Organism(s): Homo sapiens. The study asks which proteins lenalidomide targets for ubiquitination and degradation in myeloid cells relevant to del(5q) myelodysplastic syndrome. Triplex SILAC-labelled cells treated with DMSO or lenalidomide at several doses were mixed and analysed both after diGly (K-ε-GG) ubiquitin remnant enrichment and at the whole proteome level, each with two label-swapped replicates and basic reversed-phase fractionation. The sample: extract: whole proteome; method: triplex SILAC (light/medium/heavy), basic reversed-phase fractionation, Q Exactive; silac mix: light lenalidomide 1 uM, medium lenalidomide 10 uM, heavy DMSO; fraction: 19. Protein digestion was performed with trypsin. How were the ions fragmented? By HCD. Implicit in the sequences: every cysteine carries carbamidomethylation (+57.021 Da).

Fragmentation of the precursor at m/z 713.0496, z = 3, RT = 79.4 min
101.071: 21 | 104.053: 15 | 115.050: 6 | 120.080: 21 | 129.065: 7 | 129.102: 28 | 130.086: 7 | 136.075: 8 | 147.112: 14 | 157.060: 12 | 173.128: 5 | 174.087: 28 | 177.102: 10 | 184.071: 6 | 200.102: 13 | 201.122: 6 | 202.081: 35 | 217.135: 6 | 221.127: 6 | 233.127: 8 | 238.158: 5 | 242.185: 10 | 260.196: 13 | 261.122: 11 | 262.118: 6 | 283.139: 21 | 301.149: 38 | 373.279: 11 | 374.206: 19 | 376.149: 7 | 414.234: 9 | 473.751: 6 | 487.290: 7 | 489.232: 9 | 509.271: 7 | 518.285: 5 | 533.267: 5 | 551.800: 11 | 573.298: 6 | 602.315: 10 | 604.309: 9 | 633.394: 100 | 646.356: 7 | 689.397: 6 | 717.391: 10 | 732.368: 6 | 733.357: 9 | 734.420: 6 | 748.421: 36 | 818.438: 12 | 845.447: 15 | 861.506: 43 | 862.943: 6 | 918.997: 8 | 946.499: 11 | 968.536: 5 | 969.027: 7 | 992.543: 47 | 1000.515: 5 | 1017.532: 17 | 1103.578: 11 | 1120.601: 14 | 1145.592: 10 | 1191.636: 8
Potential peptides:
#1 NSVLKFEQAQMLDPYLIK | 0.99
Monoisotopic mass: 2136.1289 Da; Matched intensity: 82%; From protein: Anaphase-promoting complex subunit 7 (ANAPC7, Q9UJX3); Location: 255-272; Taxon: Homo sapiens; Precursor neutral mass: 2136.127 Da; Residues whose order the peaks leave open: N1-S2, K5-F6, P14-Y15
Peak assignments:
147.112  y1
260.196  y2
373.279  y3
633.394  y5
748.421  y6
861.506  y7
992.543  y8
1120.601  y9
1191.636  y10
918.997  y15 2+
968.536  y16 2+
202.081  b2
301.149  b3
414.234  b4
689.397  b6
818.438  b7
946.499  b8
473.751  b8 2+
1017.532  b9
509.271  b9 2+
1145.592  b10
573.298  b10 2+
129.102  y1-H2O
130.086  y1-NH3
242.185  y2-H2O
1103.578  y9-NH3
551.800  y9-H2O 2+
184.071  b2-H2O
283.139  b3-H2O
1000.515  b9-NH3
174.087  a2
200.102  QA internal
233.127  PY-CO internal
261.122  PY internal
374.206  PYL internal
376.149  DPY internal
487.290  PYLI internal
489.232  LDPY internal
533.267  KFEQ internal
101.071  imm Q
104.053  imm M
120.080  imm F
136.075  imm Y